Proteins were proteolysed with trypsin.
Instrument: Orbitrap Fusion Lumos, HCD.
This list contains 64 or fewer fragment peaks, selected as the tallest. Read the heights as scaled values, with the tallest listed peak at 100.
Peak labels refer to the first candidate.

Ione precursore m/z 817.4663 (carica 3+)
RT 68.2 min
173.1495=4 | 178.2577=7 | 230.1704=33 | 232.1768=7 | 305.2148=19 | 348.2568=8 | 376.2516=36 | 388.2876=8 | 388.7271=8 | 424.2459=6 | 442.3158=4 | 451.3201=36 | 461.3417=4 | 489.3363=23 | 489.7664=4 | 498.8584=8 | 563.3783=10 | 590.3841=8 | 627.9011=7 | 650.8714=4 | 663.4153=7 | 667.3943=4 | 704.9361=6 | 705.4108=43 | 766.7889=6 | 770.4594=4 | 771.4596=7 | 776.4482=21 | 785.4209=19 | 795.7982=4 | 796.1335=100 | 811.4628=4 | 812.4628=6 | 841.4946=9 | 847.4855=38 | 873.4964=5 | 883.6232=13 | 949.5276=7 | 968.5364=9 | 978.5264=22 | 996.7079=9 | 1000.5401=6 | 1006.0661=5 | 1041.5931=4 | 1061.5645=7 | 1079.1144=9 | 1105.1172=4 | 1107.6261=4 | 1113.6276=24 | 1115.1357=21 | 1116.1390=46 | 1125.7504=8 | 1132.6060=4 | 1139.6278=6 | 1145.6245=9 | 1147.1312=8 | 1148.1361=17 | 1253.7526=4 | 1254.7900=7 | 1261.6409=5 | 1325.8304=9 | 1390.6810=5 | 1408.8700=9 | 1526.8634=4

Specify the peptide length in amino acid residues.
Peptide length = 14 residues.

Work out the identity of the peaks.
y1 451.32 | y2 883.62 | y2^2 442.32 | y3 996.71 | y3^2 498.86 | y4 1125.75 | y4^2 563.38 | y5 1254.79 | y5^2 627.90 | y6 1325.83 | y6^2 663.42 | y10^2 873.50 | b1 376.25 | b2 489.34 | b3 590.38 | b4 705.41 | b5 776.45 | b6 847.49 | b7 978.53 | b13^2 1000.54 | y7-CH4SO 1408.87 | y10-CH4SO^2 841.49 | b8-CH4SO 1061.56 | b9-CH4SO 1132.61 | b10-CH4SO 1261.64 | b11-CH4SO 1390.68 | a1 348.26 | a2 461.34 | parent-CH4SO^3 796.13 | parent-H2O^3 811.46 | tag ion 305.21

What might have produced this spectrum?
{"[+304.2071]-AITDAAMM[+15.9949]AEELK[+304.2071]K[+304.2071]": "secure, 99%"}

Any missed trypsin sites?
Missed after K13; count 1.

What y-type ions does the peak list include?
y1, y2, y3, y4, y5, y6 and y10.

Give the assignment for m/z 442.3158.
m/z 442.3158: y2^2, the last 2 residues (KK), charge 2+.

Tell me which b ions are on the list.
b1, b2, b3, b4, b5, b6, b7 and b13.